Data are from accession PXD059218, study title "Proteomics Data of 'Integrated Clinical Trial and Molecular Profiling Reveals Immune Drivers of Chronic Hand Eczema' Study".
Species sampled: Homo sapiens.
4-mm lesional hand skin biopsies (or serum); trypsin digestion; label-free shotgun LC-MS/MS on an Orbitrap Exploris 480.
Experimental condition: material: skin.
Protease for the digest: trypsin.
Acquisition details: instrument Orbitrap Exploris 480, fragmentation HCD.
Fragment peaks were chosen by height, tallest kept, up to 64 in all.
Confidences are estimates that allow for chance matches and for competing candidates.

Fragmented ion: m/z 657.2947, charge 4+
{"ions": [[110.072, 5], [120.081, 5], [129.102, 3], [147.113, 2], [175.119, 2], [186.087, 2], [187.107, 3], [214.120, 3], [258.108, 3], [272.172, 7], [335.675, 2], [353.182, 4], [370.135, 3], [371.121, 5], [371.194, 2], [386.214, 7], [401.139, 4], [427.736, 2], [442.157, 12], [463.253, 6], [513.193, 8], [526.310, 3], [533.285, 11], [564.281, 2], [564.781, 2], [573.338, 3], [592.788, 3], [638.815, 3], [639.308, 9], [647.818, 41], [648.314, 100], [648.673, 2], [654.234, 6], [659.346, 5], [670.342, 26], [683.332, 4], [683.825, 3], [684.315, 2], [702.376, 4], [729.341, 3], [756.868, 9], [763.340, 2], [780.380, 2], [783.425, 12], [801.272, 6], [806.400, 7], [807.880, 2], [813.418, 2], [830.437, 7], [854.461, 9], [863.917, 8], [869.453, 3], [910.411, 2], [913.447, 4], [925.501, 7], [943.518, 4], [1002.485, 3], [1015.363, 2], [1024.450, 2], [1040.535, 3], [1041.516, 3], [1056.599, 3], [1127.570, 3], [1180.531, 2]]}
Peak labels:
147.113 → y1 +K
526.310 → y4 +HNK
869.453 → y7 +DID
683.332 → y11++
756.868 → y12++ +F
806.400 → y13++ +V
863.917 → y14++ +D
913.447 → y15++ +V
442.157 → b4
654.234 → b6 +PD
801.272 → b7 +M[Oxidation]
1015.363 → b9 +VD
129.102 → y1-H2O
110.072 → imm H
120.081 → imm F
Ranked matches:
* NPDDPDM[Oxidation]VDVFMDHLDIDHNKK - highly likely
Modified residues: oxidation on M7
Formula: C111H168N30O40S2
Calculated mass: 2625.1476 Da
Error: +0.8 ppm
Cleavages seen: 10 of 21
Source protein: Filaggrin (FLG, P20930)
Residues: 47-68
Precursor neutral mass: 2625.150 Da
Order not shown by the fragments: N1-D4, P5-D6, M12-L15, D16-D18, H19-K21